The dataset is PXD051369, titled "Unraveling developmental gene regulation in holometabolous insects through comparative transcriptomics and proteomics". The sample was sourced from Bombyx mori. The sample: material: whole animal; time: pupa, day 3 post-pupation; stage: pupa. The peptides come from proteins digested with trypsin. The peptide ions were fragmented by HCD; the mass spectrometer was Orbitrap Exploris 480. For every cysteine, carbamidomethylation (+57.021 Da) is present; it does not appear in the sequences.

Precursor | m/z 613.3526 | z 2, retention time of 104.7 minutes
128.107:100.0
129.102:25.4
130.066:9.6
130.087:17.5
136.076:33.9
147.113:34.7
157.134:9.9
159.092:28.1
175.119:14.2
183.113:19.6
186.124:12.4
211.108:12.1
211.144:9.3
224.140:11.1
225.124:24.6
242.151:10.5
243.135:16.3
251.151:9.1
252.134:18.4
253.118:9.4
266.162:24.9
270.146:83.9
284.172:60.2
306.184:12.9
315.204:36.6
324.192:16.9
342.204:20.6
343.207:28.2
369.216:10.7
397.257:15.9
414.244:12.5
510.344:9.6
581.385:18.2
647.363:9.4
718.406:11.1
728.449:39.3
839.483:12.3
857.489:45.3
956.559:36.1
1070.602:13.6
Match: [+42.0106]-LNVEFALIHK
Probability: 75%
Precursor neutral mass: 1224.691 Da
Fragment annotation:
128.107: a1
129.102: y1-H2O
130.087: y1-NH3
147.113: y1
242.151: a2
251.151: internal IH
252.134: b2-H2O
253.118: b2-NH3
266.162: y2-H2O
270.146: b2
284.172: y2
369.216: b3
397.257: y3
510.344: y4
581.385: y5
728.449: y6
839.483: y7-H2O
857.489: y7
956.559: y8
1070.602: y9